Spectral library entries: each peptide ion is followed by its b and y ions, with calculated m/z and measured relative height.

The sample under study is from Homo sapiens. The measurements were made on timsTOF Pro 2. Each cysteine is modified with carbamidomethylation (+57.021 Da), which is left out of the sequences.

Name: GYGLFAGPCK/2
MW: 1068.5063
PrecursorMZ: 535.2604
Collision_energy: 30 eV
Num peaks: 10
221.092 60 b(2)
278.114 64 b(3)
307.143 59 y(2)
404.196 74 y(3)
461.218 72 y(4)
532.255 83 y(5)
609.303 44 b(6)
679.323 73 y(6)
792.407 33 y(7)
849.429 100 y(8)

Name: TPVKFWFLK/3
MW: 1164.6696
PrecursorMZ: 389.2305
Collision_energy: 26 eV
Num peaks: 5
260.197 68 y(2)
407.265 18 y(3)
484.292 100 y(7)++
593.345 68 y(4)
740.413 37 y(5)

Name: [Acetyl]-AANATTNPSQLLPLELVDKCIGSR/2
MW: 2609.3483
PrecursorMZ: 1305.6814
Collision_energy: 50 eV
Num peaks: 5
572.267 17 b(6)
720.382 100 y(6)
1111.538 33 b(11)
1499.825 36 y(13)
1612.909 16 y(14)

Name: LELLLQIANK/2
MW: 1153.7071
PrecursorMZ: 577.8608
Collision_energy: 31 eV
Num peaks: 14
243.134 28 b(2)
261.156 14 y(2)
332.193 62 y(3)
356.218 66 b(3)
445.277 74 y(4)
469.302 95 b(4)
573.336 74 y(5)
582.386 100 b(5)
686.420 93 y(6)
710.445 37 b(6)
799.504 71 y(7)
894.566 55 b(8)
912.588 83 y(8)
1041.630 34 y(9)

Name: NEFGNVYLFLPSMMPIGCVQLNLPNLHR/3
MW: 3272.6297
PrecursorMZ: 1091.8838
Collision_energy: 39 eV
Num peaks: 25
244.093 77 b(2)
391.161 51 b(3)
425.262 99 y(3)
448.183 26 b(4)
562.226 52 b(5)
636.358 52 y(5)
661.294 93 b(6)
710.878 11 y(12)++
815.946 43 y(14)++
824.357 23 b(7)
863.485 41 y(7)
937.441 59 b(8)
990.502 11 y(17)++
1039.029 70 y(18)++
1084.510 34 b(9)
1095.571 76 y(19)++
1104.627 13 y(9)
1169.105 58 y(20)++
1197.594 25 b(10)
1225.647 64 y(21)++
1307.179 100 y(22)++
1356.713 35 y(23)++
1413.734 11 y(24)++
1442.245 23 y(25)++
1643.760 11 b(14)

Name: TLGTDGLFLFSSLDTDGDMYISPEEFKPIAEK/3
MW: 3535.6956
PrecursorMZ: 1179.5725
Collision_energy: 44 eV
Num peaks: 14
276.155 65 y(2)
557.329 14 y(5)
594.319 34 y(10)++
658.341 32 b(7)
775.909 77 y(13)++
805.409 78 b(8)
918.493 69 b(9)
1093.004 100 y(19)++
1152.594 41 b(11)
1193.062 74 y(21)++
1236.578 30 y(22)++
1310.112 15 y(23)++
1440.188 64 y(25)++
1525.241 14 y(27)++